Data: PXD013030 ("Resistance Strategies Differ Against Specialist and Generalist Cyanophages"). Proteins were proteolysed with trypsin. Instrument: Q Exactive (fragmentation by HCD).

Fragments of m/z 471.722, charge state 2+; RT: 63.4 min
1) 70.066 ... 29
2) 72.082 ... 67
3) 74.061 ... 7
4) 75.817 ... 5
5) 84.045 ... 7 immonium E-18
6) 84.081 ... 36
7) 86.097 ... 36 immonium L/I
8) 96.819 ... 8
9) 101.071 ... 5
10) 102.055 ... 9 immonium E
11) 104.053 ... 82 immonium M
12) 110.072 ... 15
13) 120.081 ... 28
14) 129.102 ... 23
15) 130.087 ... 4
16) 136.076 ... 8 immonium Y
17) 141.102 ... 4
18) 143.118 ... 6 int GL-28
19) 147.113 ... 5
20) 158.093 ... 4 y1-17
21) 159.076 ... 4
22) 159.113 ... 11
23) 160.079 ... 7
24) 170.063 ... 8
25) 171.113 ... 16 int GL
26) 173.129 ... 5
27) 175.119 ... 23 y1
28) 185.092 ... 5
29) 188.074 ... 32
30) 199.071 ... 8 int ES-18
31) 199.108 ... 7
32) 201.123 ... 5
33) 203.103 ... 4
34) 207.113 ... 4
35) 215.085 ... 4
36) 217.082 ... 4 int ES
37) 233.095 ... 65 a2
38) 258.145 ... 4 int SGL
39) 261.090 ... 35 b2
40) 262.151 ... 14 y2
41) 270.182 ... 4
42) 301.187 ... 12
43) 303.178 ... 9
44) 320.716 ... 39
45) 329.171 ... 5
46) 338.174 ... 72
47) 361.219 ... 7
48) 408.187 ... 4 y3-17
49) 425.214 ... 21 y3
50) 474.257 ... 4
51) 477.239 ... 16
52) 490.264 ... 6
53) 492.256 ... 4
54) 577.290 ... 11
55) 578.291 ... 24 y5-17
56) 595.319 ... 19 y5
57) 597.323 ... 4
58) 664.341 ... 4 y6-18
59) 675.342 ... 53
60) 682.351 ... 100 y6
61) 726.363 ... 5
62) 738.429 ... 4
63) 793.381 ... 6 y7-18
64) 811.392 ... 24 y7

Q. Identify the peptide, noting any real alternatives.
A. MESGLYSR
How sure: firm, 99%